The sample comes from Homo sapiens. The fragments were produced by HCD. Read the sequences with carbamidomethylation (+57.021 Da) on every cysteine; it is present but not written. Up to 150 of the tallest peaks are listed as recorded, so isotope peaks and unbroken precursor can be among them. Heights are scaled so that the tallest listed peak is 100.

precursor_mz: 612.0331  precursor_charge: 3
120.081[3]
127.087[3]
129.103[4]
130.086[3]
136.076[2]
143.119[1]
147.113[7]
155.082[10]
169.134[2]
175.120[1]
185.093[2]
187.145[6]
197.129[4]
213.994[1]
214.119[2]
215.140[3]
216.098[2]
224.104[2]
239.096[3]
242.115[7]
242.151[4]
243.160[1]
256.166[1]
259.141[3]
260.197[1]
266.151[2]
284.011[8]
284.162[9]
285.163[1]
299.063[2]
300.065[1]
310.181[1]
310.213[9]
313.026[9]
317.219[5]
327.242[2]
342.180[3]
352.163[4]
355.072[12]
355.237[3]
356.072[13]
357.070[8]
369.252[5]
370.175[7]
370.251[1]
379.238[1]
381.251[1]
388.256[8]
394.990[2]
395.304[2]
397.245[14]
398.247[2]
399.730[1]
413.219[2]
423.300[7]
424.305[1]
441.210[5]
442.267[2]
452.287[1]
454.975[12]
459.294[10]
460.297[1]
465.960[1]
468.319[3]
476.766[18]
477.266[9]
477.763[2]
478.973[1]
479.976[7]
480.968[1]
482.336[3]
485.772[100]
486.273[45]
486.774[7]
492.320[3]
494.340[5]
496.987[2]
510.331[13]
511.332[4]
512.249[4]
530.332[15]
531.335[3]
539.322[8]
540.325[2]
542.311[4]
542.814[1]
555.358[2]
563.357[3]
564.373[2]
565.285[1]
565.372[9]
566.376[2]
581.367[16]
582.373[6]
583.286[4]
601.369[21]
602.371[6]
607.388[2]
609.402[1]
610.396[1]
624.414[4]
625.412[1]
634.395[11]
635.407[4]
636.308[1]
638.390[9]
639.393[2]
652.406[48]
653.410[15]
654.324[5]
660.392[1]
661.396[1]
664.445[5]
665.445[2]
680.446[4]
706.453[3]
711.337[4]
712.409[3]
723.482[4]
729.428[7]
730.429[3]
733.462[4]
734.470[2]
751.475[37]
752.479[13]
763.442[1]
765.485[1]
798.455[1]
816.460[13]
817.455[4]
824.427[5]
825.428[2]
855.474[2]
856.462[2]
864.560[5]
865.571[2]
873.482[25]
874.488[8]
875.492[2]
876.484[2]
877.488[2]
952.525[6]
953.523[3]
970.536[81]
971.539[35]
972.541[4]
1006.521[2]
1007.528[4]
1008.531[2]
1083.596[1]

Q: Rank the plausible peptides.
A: SPVLIAAVIPGSQAAAAGLK
ID confidence: 99%
Other contenders: none

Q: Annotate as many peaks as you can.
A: {"485.77": "y11^2+", "970.54": "y11", "652.41": "b7", "486.27": "y11^2+ isotope", "751.48": "b8", "971.54": "y11 isotope", "873.48": "y10", "601.37": "y7", "476.77": "y11-H2O^2+", "581.37": "b6", "530.33": "y6", "653.41": "b7 isotope", "397.25": "b4", "510.33": "b5", "752.48": "b8 isotope", "816.46": "y9", "634.40": "b7-H2O", "459.29": "y5", "155.08": "PG internal", "477.27": "y11-H2O^2+ isotope", "284.16": "b3", "310.21": "PVL internal", "565.37": "PVLIAA internal", "874.49": "y10 isotope", "388.26": "y4", "423.30": "PVLI internal", "370.18": "PGSQ internal", "147.11": "y1", "729.43": "y8", "242.12": "PGS internal", "486.77": "y11^2+ 2nd isotope", "582.37": "b6 isotope", "952.53": "y11-H2O", "602.37": "y7 isotope", "317.22": "y3", "441.21": "PGSQA internal", "369.25": "a4", "864.56": "b9", "129.10": "y1-H2O", "723.48": "a8", "197.13": "PV internal", "624.41": "a7", "733.46": "b8-H2O", "972.54": "y11 2nd isotope", "512.25": "PGSQAA internal", "511.33": "b5 isotope", "542.31": "y12^2+", "242.15": "AAV internal", "355.24": "IAAV internal", "482.34": "a5", "563.36": "b6-H2O", "531.34": "y6 isotope", "492.32": "b5-H2O", "127.09": "PG-CO internal", "130.09": "y1-NH3", "730.43": "y8 isotope", "342.18": "QAAA internal", "953.52": "y11-H2O isotope", "169.13": "PV-CO internal", "185.09": "b2", "875.49": "y10 2nd isotope", "216.10": "SQ internal", "477.76": "y11-H2O^2+ 2nd isotope", "856.46": "y10-NH3", "398.25": "b4 isotope", "734.47": "b8-H2O isotope", "566.38": "PVLIAA internal isotope", "224.10": "PGS-H2O internal", "214.12": "AAA internal", "855.47": "y10-H2O", "266.15": "b3-H2O", "442.27": "y5-NH3", "260.20": "y2", "256.17": "a3", "424.31": "PVLI internal isotope", "399.73": "y9-H2O^2+", "381.25": "AVIP internal", "460.30": "y5 isotope", "285.16": "b3 isotope", "625.41": "a7 isotope", "542.81": "y12^2+ isotope", "798.46": "y9-H2O", "379.24": "b4-H2O"}